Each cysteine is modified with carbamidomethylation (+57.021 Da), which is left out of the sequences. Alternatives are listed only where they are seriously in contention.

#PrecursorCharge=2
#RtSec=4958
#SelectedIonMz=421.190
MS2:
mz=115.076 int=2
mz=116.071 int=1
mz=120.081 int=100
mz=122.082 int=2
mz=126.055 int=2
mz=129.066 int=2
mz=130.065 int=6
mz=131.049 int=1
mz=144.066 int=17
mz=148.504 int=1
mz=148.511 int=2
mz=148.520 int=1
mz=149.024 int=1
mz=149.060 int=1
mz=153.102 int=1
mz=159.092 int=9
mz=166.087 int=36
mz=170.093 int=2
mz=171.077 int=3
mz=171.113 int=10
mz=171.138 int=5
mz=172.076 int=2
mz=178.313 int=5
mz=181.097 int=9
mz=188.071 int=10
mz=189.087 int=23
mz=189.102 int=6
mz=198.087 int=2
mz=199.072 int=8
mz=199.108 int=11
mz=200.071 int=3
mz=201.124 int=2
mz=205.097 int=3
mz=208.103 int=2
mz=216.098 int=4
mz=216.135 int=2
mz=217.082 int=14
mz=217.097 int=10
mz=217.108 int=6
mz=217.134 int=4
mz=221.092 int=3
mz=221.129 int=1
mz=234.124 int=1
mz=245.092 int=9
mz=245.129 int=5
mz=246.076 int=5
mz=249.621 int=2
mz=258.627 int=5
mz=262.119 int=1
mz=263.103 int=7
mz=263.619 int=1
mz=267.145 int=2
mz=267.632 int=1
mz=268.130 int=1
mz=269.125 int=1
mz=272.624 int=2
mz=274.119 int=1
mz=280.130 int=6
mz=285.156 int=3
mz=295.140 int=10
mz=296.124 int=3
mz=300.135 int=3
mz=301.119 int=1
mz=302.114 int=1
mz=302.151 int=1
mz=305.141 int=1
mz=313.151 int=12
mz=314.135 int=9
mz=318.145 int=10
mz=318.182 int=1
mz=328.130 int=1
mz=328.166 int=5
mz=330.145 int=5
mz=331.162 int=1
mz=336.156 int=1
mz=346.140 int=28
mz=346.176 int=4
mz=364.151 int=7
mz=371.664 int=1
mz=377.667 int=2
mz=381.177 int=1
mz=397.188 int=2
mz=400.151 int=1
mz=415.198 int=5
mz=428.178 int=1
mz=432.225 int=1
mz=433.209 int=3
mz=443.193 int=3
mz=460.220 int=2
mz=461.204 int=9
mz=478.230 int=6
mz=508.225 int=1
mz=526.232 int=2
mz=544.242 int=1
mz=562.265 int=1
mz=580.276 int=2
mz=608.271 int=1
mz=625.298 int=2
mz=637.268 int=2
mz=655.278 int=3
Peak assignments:
y1: 166.087
y2: 280.130
y3: 381.177
y4: 478.230
y5: 625.298
b2: 217.082
b3: 364.151
b4: 461.204
y2-H2O: 262.119
y2-NH3: 263.103
y4-H2O: 460.220
y5-NH3: 608.271
b2-H2O: 199.072
b3-H2O: 346.140
b4-H2O: 443.193
b5-H2O: 544.242
a2: 189.087
a3: 336.156
a4: 433.209
int. PT-CO: 171.113
int. PT-H2O: 181.097
int. TN-H2O: 198.087
int. PT: 199.108
int. TN: 216.098
int. FP-CO: 217.134
int. FP: 245.129
int. PTN-H2O: 295.140
int. PTN: 313.151
int. TFP-H2O: 328.166
int. TFP: 346.176
Imm-F: 120.081
Match: DTFPTNF
Match confidence: 99%
Molecular formula: C39H52N8O13 | Theoretical neutral mass: 840.3654 Da | Backbone bonds with an ion: 5 of 6 | Source protein: Plasma serine protease inhibitor (SERPINA5, P05154) | Species: Homo sapiens | Neutral mass: 840.365 Da | Residues the ladder does not order: D1-T2

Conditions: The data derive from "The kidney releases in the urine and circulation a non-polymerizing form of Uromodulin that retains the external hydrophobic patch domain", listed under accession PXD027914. Source species: Homo sapiens. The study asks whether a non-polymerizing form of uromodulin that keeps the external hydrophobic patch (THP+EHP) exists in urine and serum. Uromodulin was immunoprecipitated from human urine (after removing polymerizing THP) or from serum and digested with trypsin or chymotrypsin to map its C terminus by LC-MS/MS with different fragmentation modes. Sample details: method: Orbitrap Fusion Lumos, chymotrypsin digest, EThcD. The enzyme used for digestion was chymotrypsin. Which fragmentation method? HCD.